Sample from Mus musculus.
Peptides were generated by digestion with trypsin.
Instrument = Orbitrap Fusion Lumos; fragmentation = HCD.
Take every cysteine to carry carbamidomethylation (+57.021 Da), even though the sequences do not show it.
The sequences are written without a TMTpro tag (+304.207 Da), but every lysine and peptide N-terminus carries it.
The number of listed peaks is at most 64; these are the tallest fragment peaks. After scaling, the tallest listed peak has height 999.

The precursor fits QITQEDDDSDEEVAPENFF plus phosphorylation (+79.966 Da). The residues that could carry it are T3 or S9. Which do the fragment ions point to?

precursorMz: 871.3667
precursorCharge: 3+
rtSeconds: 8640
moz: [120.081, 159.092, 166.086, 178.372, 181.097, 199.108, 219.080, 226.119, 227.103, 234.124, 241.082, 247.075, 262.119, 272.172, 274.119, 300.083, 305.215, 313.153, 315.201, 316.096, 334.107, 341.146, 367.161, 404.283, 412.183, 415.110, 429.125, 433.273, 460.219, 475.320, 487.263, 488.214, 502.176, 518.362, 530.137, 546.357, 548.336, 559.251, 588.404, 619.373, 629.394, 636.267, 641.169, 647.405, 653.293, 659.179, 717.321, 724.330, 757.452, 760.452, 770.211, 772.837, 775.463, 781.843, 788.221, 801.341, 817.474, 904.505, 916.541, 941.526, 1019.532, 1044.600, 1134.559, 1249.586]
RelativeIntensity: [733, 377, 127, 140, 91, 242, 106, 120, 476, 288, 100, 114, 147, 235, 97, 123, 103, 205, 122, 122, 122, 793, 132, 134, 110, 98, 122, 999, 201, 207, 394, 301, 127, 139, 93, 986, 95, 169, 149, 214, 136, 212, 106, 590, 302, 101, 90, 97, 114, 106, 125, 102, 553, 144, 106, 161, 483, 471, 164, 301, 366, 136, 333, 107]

The modification is assigned to S9: QITQEDDDS[Phospho]DEEVAPENFF. The ions b_3 at 647.405, b_4 at 775.463 and b_5 at 904.505 fit S9 and not T3.

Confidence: 99%
Peak labels: 120.081: F immonium, 166.086: y_1, 199.108: internal PE-CO, 227.103: internal PE, 234.124: internal NF-CO, 262.119: internal NF, 305.215: tag ion, 313.153: y_2, 341.146: internal PEN, 412.183: internal APEN, 433.273: b_1, 488.214: internal PENF, 518.362: a_2, 546.357: b_2, 629.394: b_3-H2O, 636.267: y_5-NH3, 647.405: b_3, 653.293: y_5, 724.330: y_6, 757.452: b_4-H2O, 775.463: b_4, 904.505: b_5, 1019.532: b_6, 1134.559: b_7, 1249.586: b_8